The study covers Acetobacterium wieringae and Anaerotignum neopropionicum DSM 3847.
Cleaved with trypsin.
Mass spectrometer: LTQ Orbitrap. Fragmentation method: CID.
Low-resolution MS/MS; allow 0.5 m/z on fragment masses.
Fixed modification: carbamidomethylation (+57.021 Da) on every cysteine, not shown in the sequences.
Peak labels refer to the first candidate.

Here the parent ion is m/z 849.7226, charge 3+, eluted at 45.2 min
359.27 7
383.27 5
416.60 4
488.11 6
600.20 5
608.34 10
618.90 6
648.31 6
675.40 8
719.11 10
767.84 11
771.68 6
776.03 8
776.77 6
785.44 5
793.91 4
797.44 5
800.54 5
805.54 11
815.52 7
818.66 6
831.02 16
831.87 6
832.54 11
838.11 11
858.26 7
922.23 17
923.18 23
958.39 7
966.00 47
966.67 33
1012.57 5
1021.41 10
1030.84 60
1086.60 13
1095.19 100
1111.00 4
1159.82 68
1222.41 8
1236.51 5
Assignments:
1236.51,y10
618.90,y10²⁺
719.11,y12²⁺
858.26,y14²⁺
922.23,y15²⁺
966.00,y16²⁺
1030.84,y17²⁺
1095.19,y18²⁺
1159.82,y19²⁺
359.27,b3
488.11,b4
1021.41,y17-H2O²⁺
675.40,y5 or y11²⁺
Match: NDEEESEYDSIFTSLLENEKR (confidence 99%)
Elemental formula: C107H163N27O45 | Explained intensity: 59% | Cleavages seen: 8 of 20